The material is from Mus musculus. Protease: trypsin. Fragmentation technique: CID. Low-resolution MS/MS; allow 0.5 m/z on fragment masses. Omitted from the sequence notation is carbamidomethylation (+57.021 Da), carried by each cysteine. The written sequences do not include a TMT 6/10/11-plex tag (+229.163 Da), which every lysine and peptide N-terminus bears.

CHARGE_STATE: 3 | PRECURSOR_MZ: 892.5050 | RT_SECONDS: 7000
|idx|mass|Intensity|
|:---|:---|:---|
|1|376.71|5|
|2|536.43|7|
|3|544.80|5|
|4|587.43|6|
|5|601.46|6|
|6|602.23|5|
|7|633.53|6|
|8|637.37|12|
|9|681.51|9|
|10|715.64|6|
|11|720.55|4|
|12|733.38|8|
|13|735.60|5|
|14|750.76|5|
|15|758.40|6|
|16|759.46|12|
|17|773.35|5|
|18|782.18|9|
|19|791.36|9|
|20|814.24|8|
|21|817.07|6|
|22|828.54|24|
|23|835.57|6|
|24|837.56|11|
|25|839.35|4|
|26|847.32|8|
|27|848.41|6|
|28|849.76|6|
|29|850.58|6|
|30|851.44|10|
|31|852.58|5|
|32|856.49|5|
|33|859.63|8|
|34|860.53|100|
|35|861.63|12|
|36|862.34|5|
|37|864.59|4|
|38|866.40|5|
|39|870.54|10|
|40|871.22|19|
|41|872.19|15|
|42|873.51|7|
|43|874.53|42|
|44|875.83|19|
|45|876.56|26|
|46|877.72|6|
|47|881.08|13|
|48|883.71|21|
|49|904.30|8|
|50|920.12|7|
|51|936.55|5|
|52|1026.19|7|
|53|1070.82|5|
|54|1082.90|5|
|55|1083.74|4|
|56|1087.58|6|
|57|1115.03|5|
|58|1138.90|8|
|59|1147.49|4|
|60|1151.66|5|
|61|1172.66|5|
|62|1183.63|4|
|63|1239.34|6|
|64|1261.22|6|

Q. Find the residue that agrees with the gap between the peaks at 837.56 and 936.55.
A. Difference 98.99, in line with valine (V) (residue mass 99.07).

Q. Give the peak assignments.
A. 536.43 = y2, 837.56 = y5, 936.55 = y6, 870.54 = b12 2+, 920.12 = b13 2+, 733.38 = y4-NH3, 637.37 = y9-H2O 2+

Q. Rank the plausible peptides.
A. TPTKPSSLNNQLVSVDCK 99%

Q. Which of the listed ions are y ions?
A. y2, y5 and y6.

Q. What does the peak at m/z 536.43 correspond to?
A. m/z 536.43 is identified as y2, representing the last 2 residues (CK), charge 1+.